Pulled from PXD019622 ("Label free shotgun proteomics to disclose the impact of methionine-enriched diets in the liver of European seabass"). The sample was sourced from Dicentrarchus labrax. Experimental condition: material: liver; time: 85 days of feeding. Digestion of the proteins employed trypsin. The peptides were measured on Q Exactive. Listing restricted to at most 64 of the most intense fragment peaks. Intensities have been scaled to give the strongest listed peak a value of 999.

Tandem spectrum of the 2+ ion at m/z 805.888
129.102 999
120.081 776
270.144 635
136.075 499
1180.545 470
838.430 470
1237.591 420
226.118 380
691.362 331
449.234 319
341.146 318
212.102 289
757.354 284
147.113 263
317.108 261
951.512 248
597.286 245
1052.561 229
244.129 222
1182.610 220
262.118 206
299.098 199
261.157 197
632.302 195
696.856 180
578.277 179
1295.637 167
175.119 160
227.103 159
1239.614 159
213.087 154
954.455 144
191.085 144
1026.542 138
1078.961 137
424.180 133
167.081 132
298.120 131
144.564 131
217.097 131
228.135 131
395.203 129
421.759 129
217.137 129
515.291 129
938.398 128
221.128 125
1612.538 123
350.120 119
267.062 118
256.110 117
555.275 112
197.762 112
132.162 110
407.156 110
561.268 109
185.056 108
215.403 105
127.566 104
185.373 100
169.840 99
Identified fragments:
129.102	y1-H2O
120.081	immonium F
838.430	y7
691.362	y6
449.234	y4
341.146	PNE internal
147.113	y1
951.512	y8
1052.561	y9
244.129	y2-NH3
261.157	y2
696.856	y12++
578.277	y5
1295.637	y11
191.085	a2
298.120	b3-H2O
555.275	PNETL internal
Sequence: MSPNETLFLESTNK
Posterior probability: 0.99
Formula: C69H111N17O25S
Calculated mass: 1609.7658 Da
Explained intensity: 39%
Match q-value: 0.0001
Order not shown by the fragments: M1-S2, N4-E5, S11-T12